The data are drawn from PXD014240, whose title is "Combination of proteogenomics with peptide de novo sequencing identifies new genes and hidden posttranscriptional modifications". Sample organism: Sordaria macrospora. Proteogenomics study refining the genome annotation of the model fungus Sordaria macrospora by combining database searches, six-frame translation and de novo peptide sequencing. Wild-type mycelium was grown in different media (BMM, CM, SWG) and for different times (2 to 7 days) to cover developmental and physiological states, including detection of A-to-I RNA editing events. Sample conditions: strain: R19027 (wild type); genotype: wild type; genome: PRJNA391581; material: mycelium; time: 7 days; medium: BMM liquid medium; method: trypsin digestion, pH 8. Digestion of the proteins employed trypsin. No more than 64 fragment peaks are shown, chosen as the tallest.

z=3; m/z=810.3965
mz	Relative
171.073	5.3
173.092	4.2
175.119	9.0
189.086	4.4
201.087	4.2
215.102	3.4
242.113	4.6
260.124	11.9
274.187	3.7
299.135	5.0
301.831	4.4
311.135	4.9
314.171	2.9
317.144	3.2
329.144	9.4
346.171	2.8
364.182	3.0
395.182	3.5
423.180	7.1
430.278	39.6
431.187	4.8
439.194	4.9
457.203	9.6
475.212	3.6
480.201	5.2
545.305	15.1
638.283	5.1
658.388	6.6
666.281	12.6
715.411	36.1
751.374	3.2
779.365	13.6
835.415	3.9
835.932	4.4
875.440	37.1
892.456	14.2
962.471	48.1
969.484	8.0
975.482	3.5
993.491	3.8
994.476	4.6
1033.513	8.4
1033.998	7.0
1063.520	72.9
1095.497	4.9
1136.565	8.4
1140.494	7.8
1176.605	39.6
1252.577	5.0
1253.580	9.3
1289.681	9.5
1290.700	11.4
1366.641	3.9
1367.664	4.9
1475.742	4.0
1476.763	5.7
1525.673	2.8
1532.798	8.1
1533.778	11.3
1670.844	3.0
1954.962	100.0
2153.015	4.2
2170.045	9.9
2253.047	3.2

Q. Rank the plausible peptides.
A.
1. SATSQPGMHGWLLTSC[+57.0215]GLDGVVR: 98%

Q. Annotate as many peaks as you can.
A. y1+ +R 175.119 | y2+ +V 274.187 | y4+ +GV 430.278 | y5+ +D 545.305 | y6+ +L 658.388 | y7+ +G 715.411 | y8+ +C[+57.0215] 875.440 | y9+ +S 962.471 | y10+ +T 1063.520 | y11+ +L 1176.605 | y12+ +L 1289.681 | y14+ +GW 1532.798 | y15++ +H 835.415 | y18+ +PGM 1954.962 | y20+ +SQ 2170.045 | b3+ +SAT 260.124 | b5+ +SQ 475.212 | b11+ 1140.494 | b12+ +L 1253.580 | b13+ +L 1366.641 | y18-NH3++ 969.484 | y19-NH3++ 1033.513 | y20-NH3+ 2153.015 | b3-H2O+ 242.113 | b4-H2O+ 329.144 | b5-H2O+ 457.203 | internal-AT 173.092 | internal-TS 189.086 | internal-TSQ-H2O 299.135 | internal-TSQ 317.144 | internal-PGMH 423.180 | internal-PGMHG 480.201 | internal-PGMHGW 666.281